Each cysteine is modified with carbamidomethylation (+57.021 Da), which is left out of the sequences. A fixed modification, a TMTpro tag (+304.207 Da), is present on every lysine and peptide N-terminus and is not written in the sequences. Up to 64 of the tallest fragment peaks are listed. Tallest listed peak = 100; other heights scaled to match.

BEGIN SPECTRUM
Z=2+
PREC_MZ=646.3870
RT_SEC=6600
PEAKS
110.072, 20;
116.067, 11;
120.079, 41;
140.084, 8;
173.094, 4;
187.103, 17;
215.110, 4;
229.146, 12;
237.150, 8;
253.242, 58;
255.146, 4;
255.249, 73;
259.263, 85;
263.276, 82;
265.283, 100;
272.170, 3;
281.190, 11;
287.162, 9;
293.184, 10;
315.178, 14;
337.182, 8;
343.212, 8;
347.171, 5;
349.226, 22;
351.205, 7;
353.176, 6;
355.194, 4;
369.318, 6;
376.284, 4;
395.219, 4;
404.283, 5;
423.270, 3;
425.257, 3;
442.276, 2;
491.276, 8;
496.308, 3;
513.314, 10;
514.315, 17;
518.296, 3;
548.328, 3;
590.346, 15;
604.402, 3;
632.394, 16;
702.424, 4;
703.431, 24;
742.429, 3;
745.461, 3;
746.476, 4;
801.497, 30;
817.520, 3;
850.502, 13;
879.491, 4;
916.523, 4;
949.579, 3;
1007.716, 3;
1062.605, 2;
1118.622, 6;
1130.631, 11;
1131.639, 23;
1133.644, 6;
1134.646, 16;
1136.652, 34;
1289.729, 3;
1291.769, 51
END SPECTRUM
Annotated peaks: 272.170 is y2 +PR; 343.212 is y3 +A; 442.276 is y4 +V; 702.424 is y6 +LF; 801.497 is y7 +V; 916.523 is y8 +D; 491.276 is b2 +AD; 590.346 is b3 +V; 703.431 is b4 +L; 850.502 is b5 +F; 949.579 is b6 +V; 255.146 is y2-NH3; 425.257 is y4-NH3; 1291.769 is parent; 120.079 is immonium F
Call: ADVLFVAPR
Assignment confidence: 0.99
Alternative assignments: n/a
Modifications: only the fixed ones
Elemental formula: C54[13C]7H99N13[15N]2O15
Monoisotopic mass: 1290.7621 Da
Mass error: -2.0 ppm
Explained intensity: 22%
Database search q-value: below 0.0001
Precursor neutral mass: 1290.759 Da
Order not fixed by the main ion series: P8-R9

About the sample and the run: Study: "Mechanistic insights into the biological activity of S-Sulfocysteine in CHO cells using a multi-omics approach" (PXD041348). Sample origin: Cricetulus griseus. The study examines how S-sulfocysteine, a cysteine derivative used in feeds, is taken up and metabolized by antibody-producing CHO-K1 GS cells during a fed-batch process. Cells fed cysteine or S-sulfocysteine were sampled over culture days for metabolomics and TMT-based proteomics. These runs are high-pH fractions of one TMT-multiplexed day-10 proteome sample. Sample details: run type: fraction series; strain: CHO-K1 GS; material: cells; extract: tryptic peptides, high pH reversed-phase fraction; fraction: fraction 3. Cleavage enzyme: trypsin. What were the spectra measured on? timsTOF Pro.